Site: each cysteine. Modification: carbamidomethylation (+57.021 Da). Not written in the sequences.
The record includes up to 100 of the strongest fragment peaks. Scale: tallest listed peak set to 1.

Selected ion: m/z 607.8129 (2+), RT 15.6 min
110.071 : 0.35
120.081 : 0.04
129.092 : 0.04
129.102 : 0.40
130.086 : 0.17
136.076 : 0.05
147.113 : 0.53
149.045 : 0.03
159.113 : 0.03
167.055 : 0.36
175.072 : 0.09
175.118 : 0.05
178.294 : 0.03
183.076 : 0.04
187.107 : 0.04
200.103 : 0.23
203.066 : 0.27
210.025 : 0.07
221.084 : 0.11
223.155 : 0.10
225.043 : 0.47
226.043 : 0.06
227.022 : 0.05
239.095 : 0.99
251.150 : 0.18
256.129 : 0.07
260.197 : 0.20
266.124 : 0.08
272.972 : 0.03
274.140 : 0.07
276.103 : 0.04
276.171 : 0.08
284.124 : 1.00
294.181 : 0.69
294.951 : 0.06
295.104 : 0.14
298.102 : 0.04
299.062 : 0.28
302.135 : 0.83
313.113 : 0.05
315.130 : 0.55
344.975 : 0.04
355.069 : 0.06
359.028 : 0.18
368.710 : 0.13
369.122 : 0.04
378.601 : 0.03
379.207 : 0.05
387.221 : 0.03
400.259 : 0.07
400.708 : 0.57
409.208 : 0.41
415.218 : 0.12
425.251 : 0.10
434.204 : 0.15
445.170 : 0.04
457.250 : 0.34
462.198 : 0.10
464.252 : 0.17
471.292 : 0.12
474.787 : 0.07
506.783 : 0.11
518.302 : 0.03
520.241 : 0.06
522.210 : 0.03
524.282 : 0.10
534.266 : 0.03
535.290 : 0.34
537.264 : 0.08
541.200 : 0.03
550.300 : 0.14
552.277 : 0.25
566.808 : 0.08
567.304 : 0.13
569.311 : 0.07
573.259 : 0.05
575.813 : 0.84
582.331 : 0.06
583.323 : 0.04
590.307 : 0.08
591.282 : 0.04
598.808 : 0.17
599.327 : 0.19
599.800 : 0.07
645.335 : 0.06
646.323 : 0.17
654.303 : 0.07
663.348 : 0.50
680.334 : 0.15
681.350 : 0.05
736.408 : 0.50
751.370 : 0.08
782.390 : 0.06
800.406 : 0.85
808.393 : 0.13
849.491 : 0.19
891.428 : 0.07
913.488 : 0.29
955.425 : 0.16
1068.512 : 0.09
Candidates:
#1 DSVIHQAGM[Oxidation]LK | 99%
Modified residues: oxidation on M9
Precursor error: -1.0 ppm
Explained intensity: 63%
Cleavages seen: 10 of 10
Precursor neutral mass: 1213.611 Da
Order not fixed by the main ion series: none
Interpreted peaks:
| m/z | ion |
|---|---|
| 284.124 | b3-H2O |
| 800.406 | y7 |
| 575.813 | prec-CH4SO++ |
| 302.135 | b3 |
| 400.708 | y7++ |
| 147.113 | y1 |
| 663.348 | y6 |
| 736.408 | y7-CH4SO |
| 129.102 | y1-H2O |
| 110.071 | imm(H) |
| 535.290 | y5 |
| 457.250 | y8++ |
| 913.488 | y8 |
| 203.066 | b2 |
| 552.277 | b5 |
| 200.103 | int. QA |
| 260.197 | y2 |
| 849.491 | y8-CH4SO |
| 251.150 | int. IH |
| 598.808 | prec-H2O++ |
| 130.086 | y1-NH3 |
| 464.252 | y4 |
| 646.323 | y6-NH3 |
| 955.425 | b9 |
| 680.334 | b6 |
| 550.300 | y10++ |
| 808.393 | b8 |
| 368.710 | y7-CH4SO++ |
| 415.218 | b4 |
| 471.292 | y5-CH4SO |
| 506.783 | y9++ |
| 524.282 | a5 |
| 425.251 | y8-CH4SO++ |
| 223.155 | int. IH-CO |
| 175.072 | a2 |
| 1068.512 | b10 |
| 751.370 | b7 |
| 266.124 | int. HQ |
| 274.140 | a3 |
| 474.787 | y9-CH4SO++ |
| 891.428 | b9-CH4SO |
| 379.207 | int. IHQ |
| 187.107 | int. SV |
| 276.103 | int. AGM[Oxidation] |
| 159.113 | int. SV-CO |
| 534.266 | b5-H2O |
| 518.302 | y10-CH4SO++ |
| 387.221 | a4 |

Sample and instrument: The sample is from Xenopus laevis. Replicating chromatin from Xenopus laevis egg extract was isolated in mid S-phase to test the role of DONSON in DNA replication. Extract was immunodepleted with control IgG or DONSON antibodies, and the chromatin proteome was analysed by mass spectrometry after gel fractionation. The digesting enzyme was trypsin. The measurements were made on Orbitrap Fusion Lumos.